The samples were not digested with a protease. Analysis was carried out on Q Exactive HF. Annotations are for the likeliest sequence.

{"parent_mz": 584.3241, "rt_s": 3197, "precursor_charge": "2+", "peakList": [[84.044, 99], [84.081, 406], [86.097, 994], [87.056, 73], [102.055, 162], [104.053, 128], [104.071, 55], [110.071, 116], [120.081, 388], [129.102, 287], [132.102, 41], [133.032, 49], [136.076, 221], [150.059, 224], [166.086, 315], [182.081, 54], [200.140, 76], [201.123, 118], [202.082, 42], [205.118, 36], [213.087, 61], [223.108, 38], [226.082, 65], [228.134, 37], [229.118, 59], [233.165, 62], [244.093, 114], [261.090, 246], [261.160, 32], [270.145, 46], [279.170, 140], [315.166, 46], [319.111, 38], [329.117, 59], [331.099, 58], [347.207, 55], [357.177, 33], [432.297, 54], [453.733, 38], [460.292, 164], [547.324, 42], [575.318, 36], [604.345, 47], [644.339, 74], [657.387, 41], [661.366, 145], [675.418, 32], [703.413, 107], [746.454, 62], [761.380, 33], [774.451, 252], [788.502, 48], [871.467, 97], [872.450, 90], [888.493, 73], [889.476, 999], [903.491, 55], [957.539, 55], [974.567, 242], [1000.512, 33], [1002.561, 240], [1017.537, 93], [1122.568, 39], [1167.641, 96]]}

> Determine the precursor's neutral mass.
By the relation M = (m/z − 1.00728) × 2, M is 1166.634 Da.

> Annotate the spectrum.
166.086: y1 +F; 279.170: y2 +I; 200.140: b2 +KA; 604.345: b5 +KEF; 703.413: b6 +V; 774.451: b7 +A; 889.476: b8 +D; 1002.561: b9 +I; 261.160: y2-H2O; 871.467: b8-H2O; 872.450: b8-NH3; 675.418: a6; 746.454: a7; 974.567: a9; 575.318: p-H2O++; 1167.641: p; 201.123: internal-DI-CO; 229.118: internal-DI; 84.044: Imm-E-H2O; 84.081: Imm-K-NH3; 86.097: Imm-L/I; 102.055: Imm-E; 120.081: Imm-F

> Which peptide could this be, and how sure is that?
KAKEFVADIF - 99%

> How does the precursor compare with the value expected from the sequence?
A theoretical m/z of 584.3241 puts the error at +0.1 ppm.

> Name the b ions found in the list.
b2, b5, b6, b7, b8 and b9.

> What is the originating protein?
DDB1- and CUL4-associated factor 15 (DCAF15, Q66K64, Homo sapiens), residues 319 to 328.

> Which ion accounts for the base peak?
Peak at m/z 889.476, assigned b8: the first 8 residues (KAKEFVAD), charge 1+.